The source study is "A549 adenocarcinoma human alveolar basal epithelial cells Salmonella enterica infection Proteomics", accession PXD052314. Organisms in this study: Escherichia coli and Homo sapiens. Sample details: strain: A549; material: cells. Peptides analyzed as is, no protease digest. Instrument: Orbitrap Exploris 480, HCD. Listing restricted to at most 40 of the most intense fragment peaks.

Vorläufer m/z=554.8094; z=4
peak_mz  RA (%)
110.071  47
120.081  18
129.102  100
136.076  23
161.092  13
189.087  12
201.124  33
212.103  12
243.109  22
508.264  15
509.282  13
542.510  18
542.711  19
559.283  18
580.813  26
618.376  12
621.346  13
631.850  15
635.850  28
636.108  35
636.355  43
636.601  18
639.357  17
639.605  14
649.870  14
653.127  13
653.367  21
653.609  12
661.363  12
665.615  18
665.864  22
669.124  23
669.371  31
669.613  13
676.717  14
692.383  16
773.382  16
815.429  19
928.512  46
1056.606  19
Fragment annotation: 243.109 y2 +HS | 508.264 y4 +HK | 621.346 y5 +L | 692.383 y6 +A | 580.813 y11++ | 676.717 y18+++ | 189.087 b2 +ST | 815.429 b7 | 928.512 b8 +L | 1056.606 b9 +K | 635.850 y12-H2O++ | 661.363 b12-NH3++ | 161.092 a2 | 110.071 imm(H) | 636.355 y12-H2O++ iso1
Match: STIDRELLKPNASVALHKHS (90%)
Chemical formula: C96H162N30O30
Calculated monoisotopic mass: 2215.2073 Da
Explained intensity: 39%
Bond coverage: 8 of 19
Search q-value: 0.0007
Organism: Homo sapiens
Neutral mass: 2215.208 Da
Stretches of unproven order: S1-T2, I3-L7, P10-V14, H17-K18, H19-S20